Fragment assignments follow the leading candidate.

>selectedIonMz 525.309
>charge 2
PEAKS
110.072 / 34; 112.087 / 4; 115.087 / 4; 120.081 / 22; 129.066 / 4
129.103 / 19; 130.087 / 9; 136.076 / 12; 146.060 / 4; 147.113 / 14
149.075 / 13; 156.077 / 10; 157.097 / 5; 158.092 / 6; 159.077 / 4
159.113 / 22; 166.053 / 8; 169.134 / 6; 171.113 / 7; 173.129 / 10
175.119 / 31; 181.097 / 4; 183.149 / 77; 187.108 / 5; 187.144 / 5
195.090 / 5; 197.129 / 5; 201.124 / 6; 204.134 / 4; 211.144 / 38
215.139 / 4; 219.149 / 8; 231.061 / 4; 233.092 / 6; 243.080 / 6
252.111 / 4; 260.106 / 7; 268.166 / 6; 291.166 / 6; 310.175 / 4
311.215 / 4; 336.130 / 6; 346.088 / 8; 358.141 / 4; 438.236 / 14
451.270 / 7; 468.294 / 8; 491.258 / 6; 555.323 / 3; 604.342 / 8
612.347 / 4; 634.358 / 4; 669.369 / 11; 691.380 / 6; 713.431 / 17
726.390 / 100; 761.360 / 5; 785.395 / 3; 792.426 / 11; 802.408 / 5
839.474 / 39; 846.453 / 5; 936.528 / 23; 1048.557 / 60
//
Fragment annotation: 175.12 -> y1 +R, 468.29 -> y4 +PPV, 555.32 -> y5 +S, 612.35 -> y6 +G, 669.37 -> y7 +G, 726.39 -> y8 +G, 839.47 -> y9 +I, 936.53 -> y10 +P, 211.14 -> b2 +IP, 158.09 -> y1-NH3, 451.27 -> y4-NH3, 183.15 -> a2, 169.13 -> internal PV-CO, 171.11 -> internal IG, 197.13 -> internal PV, 268.17 -> internal PIG, 112.09 -> imm(R-NH3)
Suggested sequence: IPIGGGSPPVR (0.99)
Modified residues: none
Formula: C47H80N14O13
Theoretical neutral mass: 1048.6029 Da
Explained intensity: 46%
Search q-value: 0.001
Protein: SFRICE_012359 (LOC118281654, A0A2H1V2M6)
Residues: 208-218
Neutral mass: 1048.603 Da
Residues the ladder does not order: P8-V10

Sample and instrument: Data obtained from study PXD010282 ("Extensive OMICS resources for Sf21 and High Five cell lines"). The study covers Spodoptera frugiperda and Trichoplusia ni. Recorded for this sample: strain: Sf21; material: cells; extract: tryptic peptides, high pH reversed-phase prefractionated; method: MaxQuant Andromeda peak list, HCD FTMS. Peptides were generated by digestion with trypsin. Fragment m/z values are singly charged equivalents where a charge could be assigned, and as recorded otherwise.